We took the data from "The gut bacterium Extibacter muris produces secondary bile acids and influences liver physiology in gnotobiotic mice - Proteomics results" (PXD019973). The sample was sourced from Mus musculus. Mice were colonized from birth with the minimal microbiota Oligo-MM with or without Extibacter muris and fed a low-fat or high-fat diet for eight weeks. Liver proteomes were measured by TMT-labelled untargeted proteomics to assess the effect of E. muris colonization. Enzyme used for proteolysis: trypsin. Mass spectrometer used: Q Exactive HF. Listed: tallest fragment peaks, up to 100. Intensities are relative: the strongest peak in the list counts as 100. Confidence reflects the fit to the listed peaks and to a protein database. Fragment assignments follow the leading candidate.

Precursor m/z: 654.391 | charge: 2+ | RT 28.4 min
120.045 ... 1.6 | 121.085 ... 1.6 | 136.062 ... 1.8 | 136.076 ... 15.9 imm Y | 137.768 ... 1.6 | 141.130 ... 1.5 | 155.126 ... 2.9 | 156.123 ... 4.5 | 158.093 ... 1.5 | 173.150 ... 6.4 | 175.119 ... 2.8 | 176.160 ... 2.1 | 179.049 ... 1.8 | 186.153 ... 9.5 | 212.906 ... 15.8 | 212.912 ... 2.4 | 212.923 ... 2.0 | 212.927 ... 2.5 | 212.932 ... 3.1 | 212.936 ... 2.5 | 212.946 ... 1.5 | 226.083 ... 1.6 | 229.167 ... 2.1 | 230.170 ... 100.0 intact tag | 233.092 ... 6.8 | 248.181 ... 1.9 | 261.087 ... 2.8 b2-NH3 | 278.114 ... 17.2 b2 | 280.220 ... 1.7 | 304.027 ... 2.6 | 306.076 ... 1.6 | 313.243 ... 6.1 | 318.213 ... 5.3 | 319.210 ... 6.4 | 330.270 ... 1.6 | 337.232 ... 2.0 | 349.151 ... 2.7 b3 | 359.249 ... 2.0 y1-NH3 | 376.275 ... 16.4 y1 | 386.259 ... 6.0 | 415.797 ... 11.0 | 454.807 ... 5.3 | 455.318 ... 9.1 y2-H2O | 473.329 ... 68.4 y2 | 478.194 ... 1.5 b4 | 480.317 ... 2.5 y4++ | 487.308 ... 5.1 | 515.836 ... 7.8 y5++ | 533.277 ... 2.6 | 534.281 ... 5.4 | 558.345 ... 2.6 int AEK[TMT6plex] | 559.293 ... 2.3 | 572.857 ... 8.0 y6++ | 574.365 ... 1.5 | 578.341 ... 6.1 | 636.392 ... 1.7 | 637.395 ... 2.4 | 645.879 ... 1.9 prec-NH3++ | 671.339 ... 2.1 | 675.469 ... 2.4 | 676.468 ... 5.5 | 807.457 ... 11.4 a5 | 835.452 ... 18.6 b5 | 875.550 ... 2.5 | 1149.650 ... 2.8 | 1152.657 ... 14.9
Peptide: YNAEK[TMT6plex]PK[TMT6plex] [firm]
Modifications: a TMT 6/10/11-plex tag on K5 and a TMT 6/10/11-plex tag on K7
Formula: C54[13C]8H100N12[15N]2O16
Calculated monoisotopic mass: 1306.7651 Da
Matched intensity: 60%
Backbone bonds with an ion: 6 of 6
Organism: Mus musculus
Residues whose order the peaks leave open: none